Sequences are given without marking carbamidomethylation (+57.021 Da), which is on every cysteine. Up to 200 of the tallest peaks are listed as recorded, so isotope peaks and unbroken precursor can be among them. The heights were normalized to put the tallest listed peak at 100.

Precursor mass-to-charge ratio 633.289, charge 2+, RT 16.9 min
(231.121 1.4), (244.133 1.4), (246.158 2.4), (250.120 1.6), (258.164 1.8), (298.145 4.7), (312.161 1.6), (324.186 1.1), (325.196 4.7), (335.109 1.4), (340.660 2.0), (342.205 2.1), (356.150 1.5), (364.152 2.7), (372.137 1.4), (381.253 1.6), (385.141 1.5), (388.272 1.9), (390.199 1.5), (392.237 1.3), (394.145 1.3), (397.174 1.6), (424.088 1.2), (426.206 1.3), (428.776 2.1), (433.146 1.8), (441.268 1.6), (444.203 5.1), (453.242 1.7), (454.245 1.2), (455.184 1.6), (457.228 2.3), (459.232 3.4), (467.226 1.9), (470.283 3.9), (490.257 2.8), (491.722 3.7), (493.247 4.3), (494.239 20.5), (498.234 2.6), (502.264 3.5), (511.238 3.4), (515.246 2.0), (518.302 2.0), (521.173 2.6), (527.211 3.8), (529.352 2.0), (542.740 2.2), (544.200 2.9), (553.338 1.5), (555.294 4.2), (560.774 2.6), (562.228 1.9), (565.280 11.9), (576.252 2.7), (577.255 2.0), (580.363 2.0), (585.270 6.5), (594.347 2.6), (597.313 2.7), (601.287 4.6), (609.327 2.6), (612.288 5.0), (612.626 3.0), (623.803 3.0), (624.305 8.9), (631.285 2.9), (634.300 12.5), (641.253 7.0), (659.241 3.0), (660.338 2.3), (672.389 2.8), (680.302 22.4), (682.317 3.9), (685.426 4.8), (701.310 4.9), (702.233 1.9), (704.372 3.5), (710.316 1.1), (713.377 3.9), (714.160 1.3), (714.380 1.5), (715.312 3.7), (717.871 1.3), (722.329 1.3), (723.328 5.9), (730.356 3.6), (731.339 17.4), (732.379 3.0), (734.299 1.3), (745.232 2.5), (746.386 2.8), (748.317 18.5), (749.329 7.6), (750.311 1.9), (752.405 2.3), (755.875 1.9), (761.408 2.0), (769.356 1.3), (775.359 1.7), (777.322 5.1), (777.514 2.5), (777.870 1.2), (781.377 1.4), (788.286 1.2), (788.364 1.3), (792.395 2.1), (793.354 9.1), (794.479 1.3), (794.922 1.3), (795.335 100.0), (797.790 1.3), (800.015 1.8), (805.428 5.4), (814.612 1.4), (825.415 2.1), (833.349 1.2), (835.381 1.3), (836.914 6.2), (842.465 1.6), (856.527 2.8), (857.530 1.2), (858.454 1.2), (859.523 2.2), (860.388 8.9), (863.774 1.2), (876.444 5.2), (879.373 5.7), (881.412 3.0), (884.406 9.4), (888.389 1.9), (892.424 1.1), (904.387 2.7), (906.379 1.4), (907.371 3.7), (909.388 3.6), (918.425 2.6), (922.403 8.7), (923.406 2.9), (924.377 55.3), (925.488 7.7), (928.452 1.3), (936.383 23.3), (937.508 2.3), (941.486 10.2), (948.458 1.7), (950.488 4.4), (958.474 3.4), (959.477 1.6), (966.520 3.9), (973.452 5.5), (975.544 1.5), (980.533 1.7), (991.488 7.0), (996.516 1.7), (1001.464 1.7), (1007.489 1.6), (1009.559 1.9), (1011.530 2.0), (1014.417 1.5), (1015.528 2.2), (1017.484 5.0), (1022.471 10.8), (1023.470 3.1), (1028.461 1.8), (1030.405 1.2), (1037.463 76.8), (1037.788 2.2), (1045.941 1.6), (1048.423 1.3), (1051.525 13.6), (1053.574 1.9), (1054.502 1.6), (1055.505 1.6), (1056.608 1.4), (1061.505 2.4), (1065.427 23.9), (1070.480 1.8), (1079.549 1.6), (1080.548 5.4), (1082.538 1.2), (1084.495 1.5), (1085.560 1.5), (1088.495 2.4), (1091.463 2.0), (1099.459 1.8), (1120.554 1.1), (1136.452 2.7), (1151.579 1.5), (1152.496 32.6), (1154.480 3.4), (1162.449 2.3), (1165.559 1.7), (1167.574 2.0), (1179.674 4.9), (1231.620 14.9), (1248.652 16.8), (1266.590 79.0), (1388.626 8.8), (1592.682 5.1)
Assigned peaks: 340.66 (y6++); 342.21 (b3+); 453.24 (b4-H2O+); 494.24 (y4+); 565.28 (y5+); 680.30 (y6+); 701.31 (b6+); 731.34 (y7-CH4SO+); 777.32 (y7-H2O+); 795.34 (y7+); 906.38 (y8-H2O+); 924.38 (y8+); 1037.46 (y9+); 1088.50 (y10-CH4SO+); 1091.46 (b10+); 1152.50 (y10+)
Call: IDLEDDAAM[+15.9949]TR 99%
Modified residues: oxidation on M9
Chemical formula: C50H84N14O22S
Monoisotopic mass: 1264.5605 Da
Share of listed intensity explained: 34%
Bond coverage: 8 of 10
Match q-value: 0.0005
Stretches of unproven order: A8-T10

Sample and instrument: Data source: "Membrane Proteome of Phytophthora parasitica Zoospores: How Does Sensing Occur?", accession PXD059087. Sample origin: Phytophthora nicotianae. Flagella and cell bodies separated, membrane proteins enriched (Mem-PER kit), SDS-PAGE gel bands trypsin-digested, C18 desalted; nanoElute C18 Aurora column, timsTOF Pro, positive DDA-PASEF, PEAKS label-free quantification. Conditions of this sample: material: zoospore flagella membrane fraction; time: zoospore stage; medium: V8 liquid medium, then 2% water agar for 7 days, zoospores released in water; extract: membrane-enriched (Mem-PER), SDS-PAGE gel band in-gel tryptic digest. Enzyme used for proteolysis: trypsin. The peptides were measured on timsTOF Pro.